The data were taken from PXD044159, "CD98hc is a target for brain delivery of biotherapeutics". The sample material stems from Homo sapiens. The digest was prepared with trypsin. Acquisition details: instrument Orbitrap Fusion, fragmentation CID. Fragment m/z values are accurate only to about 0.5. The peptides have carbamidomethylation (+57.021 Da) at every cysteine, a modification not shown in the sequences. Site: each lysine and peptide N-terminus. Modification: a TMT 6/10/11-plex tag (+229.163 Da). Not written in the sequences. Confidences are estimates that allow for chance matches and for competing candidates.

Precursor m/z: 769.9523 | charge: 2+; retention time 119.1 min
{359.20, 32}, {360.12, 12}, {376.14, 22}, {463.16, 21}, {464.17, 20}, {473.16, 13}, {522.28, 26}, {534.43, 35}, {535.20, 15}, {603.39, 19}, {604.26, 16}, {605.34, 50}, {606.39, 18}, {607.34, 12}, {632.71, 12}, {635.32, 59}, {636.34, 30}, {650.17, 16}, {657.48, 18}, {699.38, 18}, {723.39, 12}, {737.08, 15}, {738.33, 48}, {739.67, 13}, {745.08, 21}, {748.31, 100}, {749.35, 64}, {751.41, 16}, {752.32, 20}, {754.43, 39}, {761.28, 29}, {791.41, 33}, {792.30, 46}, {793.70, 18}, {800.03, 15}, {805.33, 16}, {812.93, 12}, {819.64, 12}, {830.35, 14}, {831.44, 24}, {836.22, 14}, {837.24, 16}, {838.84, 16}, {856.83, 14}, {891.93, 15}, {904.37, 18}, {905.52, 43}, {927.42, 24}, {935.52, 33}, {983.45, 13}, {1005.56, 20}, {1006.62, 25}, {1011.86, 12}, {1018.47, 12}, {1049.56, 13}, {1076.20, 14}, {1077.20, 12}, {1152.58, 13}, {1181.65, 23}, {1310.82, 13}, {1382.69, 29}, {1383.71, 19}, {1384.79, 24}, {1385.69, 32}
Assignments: 359.20 -> b1; 376.14 -> y1; 463.16 -> y2; 522.28 -> b2; 534.43 -> y3; 605.34 -> y4; 606.39 -> y4 isotope; 635.32 -> b3; 636.34 -> b3 isotope; 748.31 -> b4; 791.41 -> y5; 904.37 -> y6; 1005.56 -> b6
Top candidate: EYILWAASK
Match probability: 0.99
Formula: C68[13C]8H117N13[15N]2O18; Monoisotopic mass: 1537.8910 Da; Taxon: Homo sapiens